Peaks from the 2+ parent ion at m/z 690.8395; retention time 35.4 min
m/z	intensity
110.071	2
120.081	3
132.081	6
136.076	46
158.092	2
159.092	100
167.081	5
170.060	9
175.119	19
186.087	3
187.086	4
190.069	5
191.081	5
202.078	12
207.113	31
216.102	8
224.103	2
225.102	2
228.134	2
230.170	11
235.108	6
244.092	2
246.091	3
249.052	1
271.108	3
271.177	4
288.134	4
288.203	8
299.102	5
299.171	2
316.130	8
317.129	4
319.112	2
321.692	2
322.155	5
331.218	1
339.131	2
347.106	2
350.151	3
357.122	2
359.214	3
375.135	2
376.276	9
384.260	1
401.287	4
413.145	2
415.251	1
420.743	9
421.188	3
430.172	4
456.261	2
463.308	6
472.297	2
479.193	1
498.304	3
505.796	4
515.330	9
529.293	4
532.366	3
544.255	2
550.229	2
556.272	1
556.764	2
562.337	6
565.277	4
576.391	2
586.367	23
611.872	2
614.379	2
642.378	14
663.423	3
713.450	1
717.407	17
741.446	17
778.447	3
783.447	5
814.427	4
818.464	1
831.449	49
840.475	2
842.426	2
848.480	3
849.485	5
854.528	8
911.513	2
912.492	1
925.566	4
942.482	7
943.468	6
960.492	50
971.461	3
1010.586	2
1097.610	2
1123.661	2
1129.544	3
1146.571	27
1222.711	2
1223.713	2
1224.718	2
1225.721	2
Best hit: AYWENMANIIR - 65%; else AYWENMANILR - 30%
Leucine and isoleucine cannot be told apart here.
Precursor neutral mass: 1379.664 Da
Explained peaks for the first candidate: {"immonium W": 159.092, "y(8)": 960.492, "y(7)": 831.449, "immonium Y": 136.076, "a(2)": 207.113, "y(9)": 1146.571, "y(5)": 586.367, "y(1)": 175.119, "y(6)": 717.407, "y(4)": 515.330, "internal WE": 316.130, "y(2)": 288.203, "y(8)-18": 942.482, "b(2)": 235.108, "y(8)-17": 943.468, "internal YW-28": 322.155, "y(3)": 401.287, "internal WEN": 430.172, "y(7)-17": 814.427, "y(2)-17": 271.177, "internal WE-28": 288.134, "y(9)-17^2": 565.277, "internal NMA": 317.129, "y(4)-17": 498.304, "internal YW": 350.151, "y(9)-17": 1129.544, "internal AN": 186.087, "internal NM": 246.091, "b(3)": 421.188, "internal ANI": 299.171, "internal EN": 244.092, "y(1)-17": 158.092, "b(4)": 550.229, "internal ENM-18": 357.122, "internal NI": 228.134, "internal ENM": 375.135, "internal YWE": 479.193, "y(3)-17": 384.260}

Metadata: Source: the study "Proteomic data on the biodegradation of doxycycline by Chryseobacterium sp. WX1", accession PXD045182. The specimen is from Chryseobacterium sp. P567. Sample conditions: strain: WX1; material: cells; time: 24 h; medium: doxycycline degradation medium. Proteins were cut into peptides with trypsin. Note that the data were acquired on Orbitrap Exploris 480 with HCD fragmentation.